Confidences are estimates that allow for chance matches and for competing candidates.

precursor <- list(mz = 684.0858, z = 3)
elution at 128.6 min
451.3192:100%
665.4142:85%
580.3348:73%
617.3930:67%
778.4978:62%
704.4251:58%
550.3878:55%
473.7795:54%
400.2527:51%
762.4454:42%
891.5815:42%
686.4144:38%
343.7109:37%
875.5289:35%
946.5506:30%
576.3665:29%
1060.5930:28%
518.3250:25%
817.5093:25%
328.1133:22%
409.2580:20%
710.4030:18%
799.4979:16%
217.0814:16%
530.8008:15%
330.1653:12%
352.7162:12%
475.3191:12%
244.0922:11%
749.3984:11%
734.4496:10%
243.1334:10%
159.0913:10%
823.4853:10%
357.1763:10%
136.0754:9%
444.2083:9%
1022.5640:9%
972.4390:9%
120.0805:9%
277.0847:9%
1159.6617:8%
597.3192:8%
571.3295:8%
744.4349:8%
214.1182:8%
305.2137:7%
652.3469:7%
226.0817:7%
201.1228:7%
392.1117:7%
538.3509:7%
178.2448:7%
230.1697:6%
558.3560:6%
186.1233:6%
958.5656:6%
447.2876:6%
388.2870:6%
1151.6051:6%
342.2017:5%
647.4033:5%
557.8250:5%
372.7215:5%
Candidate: (tmtpro)-AAAVSLENVLLDVK(tmtpro)
Estimated confidence: 0.99
Modified residues: a TMTpro tag on the N-terminus and a TMTpro tag on K14; Molecular formula: C80[13C]14H162N18[15N]4O27; Intensity explained: 55%; Backbone bonds with an ion: 12 of 13
Assignments: 186.1233 = internal NV-CO, 201.1228 = internal SL, 214.1182 = internal NV, 226.0817 = internal EN-H2O, 243.1334 = internal LE, 244.0922 = internal EN, 305.2137 = whole tag, 330.1653 = internal SLE, 342.2017 = internal LLD, 357.1763 = internal LEN, 444.2083 = internal SLEN, 447.2876 = b2, 451.3192 = y1, 518.3250 = b3, 550.3878 = y2, 617.3930 = b4, 647.4033 = y3-H2O, 665.4142 = y3, 686.4144 = b5-H2O, 704.4251 = b5, 778.4978 = y4, 799.4979 = b6-H2O, 817.5093 = b6, 891.5815 = y5, 946.5506 = b7, 1060.5930 = b8, 1159.6617 = b9

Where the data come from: Source organism: Homo sapiens. Experimental condition: strain: GSC456; material: glioblastoma stem cells; health: glioblastoma; fraction: 04. Protein cleavage by trypsin. Acquisition: HCD on Orbitrap Fusion Lumos.